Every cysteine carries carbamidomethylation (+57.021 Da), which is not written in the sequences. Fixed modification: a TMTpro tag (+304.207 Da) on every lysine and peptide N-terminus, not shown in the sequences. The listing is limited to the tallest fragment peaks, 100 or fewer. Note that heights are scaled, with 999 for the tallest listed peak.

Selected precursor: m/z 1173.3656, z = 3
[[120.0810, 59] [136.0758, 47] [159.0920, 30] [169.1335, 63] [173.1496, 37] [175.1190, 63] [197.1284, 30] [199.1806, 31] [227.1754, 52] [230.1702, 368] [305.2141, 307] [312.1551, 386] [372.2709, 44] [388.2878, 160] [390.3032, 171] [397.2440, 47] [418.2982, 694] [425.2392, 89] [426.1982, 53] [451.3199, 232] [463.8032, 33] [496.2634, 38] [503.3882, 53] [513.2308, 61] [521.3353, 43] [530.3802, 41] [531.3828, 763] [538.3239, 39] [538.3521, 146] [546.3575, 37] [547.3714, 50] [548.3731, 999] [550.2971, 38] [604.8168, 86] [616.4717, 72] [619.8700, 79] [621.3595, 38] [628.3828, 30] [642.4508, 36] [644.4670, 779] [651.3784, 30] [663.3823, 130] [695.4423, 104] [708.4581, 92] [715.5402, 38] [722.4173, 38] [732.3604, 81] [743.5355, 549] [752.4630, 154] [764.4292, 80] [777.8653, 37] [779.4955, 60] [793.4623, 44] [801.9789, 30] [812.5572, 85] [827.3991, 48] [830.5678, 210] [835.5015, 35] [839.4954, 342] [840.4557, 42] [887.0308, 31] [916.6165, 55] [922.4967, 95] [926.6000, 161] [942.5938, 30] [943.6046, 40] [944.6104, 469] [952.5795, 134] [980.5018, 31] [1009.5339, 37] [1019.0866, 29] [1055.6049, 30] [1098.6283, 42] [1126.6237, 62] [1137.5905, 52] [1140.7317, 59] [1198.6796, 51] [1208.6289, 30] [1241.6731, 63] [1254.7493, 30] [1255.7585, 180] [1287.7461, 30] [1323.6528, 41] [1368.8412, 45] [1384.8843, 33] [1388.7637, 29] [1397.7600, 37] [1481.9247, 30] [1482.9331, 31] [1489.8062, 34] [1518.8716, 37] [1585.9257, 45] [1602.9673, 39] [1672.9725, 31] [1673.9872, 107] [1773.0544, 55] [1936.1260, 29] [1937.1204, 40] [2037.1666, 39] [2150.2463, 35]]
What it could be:
#1 LLIVSNPVDILTYVAW[+31.9898]KISGFPK (fairly confident)
Modified residues: dioxidation on W16 | Formula: C149[13C]21H272N30[15N]6O42 | Error: -0.9 ppm | Share of listed intensity explained: 74% | Backbone bonds with an ion: 21 of 22 | From protein: L-lactate dehydrogenase A chain (Ldha, P06151) | Location: 133-155 | Protein's organism: Mus musculus | Measured neutral mass: 3517.075 Da
Ions assigned:
immonium F: 120.0810
immonium Y: 136.0758
immonium W: 159.0920
int PV-CO: 169.1335
int PV: 197.1284
int LI-CO: 199.1806
int LI: 227.1754
tag ion: 305.2141
int PVD: 312.1551
a1: 390.3032
b1: 418.2982
int PVDI: 425.2392
int NPVD: 426.1982
y1: 451.3199
a2: 503.3882
b2: 531.3828
int PVDIL: 538.3239
y2: 548.3731
a3: 616.4717
b3: 644.4670
int W[+31.9898]K: 651.3784
y3: 695.4423
a4: 715.5402
int AW[+31.9898]K: 722.4173
b4: 743.5355
y4: 752.4630
y8-NH3++: 793.4623
y8++: 801.9789
b5-H2O: 812.5572
b5: 830.5678
int AW[+31.9898]KI: 835.5015
y5: 839.4954
y10++: 887.0308
a6: 916.6165
b6-H2O: 926.6000
b6: 944.6104
y6: 952.5795
y12++: 1019.0866
b8: 1140.7317
b9: 1255.7585
y17++: 1287.7461
b10: 1368.8412
y7: 1384.8843
b11: 1481.9247
b11 M+1: 1482.9331
y8-NH3: 1585.9257
y9: 1673.9872
y10: 1773.0544
y11: 1936.1260
y11 M+1: 1937.1204
y12: 2037.1666
y13: 2150.2463

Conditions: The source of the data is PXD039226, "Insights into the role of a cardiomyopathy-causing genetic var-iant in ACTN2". Sample origin: Mus musculus. The study asks how the cardiomyopathy-causing Actn2 p.Met228Thr missense variant affects the developing heart, using homozygous mouse embryos, which die before birth. Ventricles from wild-type and homozygous E15.5 embryos (6 per group) were compared by TMT-labelled quantitative proteomics, multiplexed in a single run. Sample conditions: strain: C57BL/6J; material: embryonic heart ventricle; time: embryonic day 15.5; multiplexed genotypes: wild type and homozygous Actn2 p.Met228Thr (6 each). Digestion: trypsin. MS/MS acquired on Q Exactive HF.